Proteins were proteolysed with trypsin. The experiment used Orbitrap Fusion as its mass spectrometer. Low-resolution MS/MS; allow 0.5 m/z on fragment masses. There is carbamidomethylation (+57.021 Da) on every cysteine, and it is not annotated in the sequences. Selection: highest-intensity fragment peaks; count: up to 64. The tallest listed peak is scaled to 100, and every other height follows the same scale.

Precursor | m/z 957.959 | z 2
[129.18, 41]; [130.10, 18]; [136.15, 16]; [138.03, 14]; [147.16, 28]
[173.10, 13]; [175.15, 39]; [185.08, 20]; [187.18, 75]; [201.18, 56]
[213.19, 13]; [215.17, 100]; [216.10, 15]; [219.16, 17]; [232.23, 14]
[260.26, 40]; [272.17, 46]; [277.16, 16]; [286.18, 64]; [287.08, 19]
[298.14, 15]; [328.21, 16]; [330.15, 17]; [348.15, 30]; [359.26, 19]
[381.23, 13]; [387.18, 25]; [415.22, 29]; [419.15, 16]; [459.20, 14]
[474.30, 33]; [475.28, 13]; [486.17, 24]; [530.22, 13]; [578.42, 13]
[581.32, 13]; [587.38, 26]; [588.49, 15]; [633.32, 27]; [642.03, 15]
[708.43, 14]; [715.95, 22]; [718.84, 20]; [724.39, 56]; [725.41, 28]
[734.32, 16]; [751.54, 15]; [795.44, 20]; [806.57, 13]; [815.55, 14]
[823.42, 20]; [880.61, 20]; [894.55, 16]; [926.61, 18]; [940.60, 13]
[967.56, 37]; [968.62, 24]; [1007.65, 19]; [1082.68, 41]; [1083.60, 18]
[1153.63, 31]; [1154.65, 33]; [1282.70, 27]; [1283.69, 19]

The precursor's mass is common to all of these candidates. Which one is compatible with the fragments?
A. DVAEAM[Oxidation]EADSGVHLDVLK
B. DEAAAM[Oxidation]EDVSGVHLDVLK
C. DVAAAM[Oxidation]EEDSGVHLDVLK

A
b and y ions matched to peaks: 19 for A, 11 for B and 13 for C.

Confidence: 0.99
Annotation:
ion	m/z
y1-H2O+	129.18
y1+	147.16
a2+	187.18
b2+	215.17
y2+	260.26
b3+	286.18
y3+	359.26
a4+	387.18
b4+	415.22
y4+	474.30
y4+ iso1	475.28
b5+	486.17
y5+	587.38
b6+	633.32
y12++	642.03
y6+	724.39
y6+ iso1	725.41
a7+	734.32
y7-NH3+ or y15-H2O++	806.57
y15++	815.55
y7+	823.42
y8+	880.61
y9+	967.56
y9+ iso1	968.62
y10+	1082.68
y10+ iso1	1083.60
y11+	1153.63
y12+	1282.70
y12+ iso1	1283.69